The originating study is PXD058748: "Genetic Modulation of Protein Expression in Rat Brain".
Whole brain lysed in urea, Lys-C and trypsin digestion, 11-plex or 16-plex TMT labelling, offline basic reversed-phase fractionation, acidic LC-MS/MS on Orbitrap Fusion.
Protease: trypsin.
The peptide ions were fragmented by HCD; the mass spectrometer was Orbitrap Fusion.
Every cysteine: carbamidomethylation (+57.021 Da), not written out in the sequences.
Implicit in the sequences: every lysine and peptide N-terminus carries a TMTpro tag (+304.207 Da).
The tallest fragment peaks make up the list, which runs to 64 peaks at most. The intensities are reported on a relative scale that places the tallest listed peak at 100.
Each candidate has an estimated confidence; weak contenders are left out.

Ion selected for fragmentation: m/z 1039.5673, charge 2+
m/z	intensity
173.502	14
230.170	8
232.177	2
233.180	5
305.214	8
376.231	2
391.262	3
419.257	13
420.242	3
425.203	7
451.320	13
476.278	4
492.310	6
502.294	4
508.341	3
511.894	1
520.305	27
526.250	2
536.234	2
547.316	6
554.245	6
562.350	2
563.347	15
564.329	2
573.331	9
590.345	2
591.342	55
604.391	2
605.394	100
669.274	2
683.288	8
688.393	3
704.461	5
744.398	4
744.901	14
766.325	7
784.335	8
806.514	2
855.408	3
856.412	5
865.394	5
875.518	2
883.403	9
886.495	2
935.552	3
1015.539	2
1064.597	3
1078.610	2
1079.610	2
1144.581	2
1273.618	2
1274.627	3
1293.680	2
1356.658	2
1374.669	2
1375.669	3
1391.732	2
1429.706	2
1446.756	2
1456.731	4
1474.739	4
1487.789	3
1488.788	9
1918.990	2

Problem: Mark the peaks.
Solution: 451.320 [y1], 508.341 [y2], 605.394 [y3], 704.461 [y4], 1293.680 [y9], 1487.789 [y11], 744.398 [y11++], 419.257 [b1], 520.305 [b2], 591.342 [b3], 688.393 [b4], 886.495 [b6], 1015.539 [b7], 1144.581 [b8], 1273.618 [b9], 1374.669 [b10], 502.294 [b2-H2O], 573.331 [b3-H2O], 1356.658 [b10-H2O], 391.262 [a1], 492.310 [a2], 563.347 [a3], 425.203 [internal-PPTE], 554.245 [internal-PPTEE], 683.288 [internal-PPTEEE], 305.214 [tag ion], 1375.669 [b10 13C]

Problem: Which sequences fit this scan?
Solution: NTAPPTEEETVPGK (confidence 99%)

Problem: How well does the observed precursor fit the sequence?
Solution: Computed m/z 1039.5667, giving +0.6 ppm error.

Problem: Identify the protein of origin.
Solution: Microtubule-associated protein 4 (Map4, Q5M7W5), residues 334 to 347.

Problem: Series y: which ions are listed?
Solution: y1, y2, y3, y4, y9 and y11.